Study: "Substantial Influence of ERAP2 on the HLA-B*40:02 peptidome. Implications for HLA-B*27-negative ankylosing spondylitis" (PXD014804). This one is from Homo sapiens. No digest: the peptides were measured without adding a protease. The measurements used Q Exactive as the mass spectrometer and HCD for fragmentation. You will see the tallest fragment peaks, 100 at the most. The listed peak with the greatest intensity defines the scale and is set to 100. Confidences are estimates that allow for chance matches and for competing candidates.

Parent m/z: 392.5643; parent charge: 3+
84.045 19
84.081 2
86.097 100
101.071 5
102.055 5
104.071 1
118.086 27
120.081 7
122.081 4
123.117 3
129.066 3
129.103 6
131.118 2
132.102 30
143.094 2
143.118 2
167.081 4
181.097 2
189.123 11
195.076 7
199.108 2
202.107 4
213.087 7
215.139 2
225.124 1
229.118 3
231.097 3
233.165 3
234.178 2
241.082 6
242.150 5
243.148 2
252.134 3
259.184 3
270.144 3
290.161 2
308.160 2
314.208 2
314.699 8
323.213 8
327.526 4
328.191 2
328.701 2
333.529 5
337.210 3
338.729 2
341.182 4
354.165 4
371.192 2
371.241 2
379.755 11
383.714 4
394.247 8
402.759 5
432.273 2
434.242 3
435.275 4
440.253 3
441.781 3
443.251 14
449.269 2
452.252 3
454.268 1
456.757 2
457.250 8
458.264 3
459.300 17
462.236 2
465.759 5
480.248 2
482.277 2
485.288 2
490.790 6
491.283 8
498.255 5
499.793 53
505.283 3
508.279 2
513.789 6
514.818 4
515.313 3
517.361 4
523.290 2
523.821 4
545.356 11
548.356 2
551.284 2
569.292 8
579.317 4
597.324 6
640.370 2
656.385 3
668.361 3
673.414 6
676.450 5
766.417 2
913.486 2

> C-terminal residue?
L/I (leucine or isoleucine).

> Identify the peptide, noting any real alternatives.
EELQKRFIL (confident, 99%)

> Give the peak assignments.
84.05 is imm(E-H2O) | 84.08 is imm(K-NH3) | 86.10 is imm(L/I) | 101.07 is imm(Q) | 102.06 is a(1) | 120.08 is imm(F) | 132.10 is y(1) | 231.10 is a(2) | 241.08 is b(2)-H2O | 338.73 is y(5)^2 | 354.17 is b(3)-H2O | 371.19 is int ELQ | 383.71 is b(6)-H2O^2 | 394.25 is y(6)-NH3^2 | 402.76 is y(6)^2 | 432.27 is int KRF | 457.25 is b(7)-H2O^2 | 459.30 is y(7)^2 | 513.79 is b(8)-H2O^2 | 514.82 is y(8)-H2O^2 | 515.31 is y(8)-NH3^2 | 523.82 is y(8)^2 | 545.36 is int KRFI | 548.36 is y(4) | 676.45 is y(5) | 766.42 is b(6)-H2O | 913.49 is b(7)-H2O

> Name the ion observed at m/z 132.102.
You are looking at y(1) at m/z 132.102, which corresponds to the last residue (L), charge 1+.

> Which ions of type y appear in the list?
y1, y4, y5, y6, y7 and y8.

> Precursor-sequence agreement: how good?
Against the calculated m/z of 392.5643, the error is +0.1 ppm.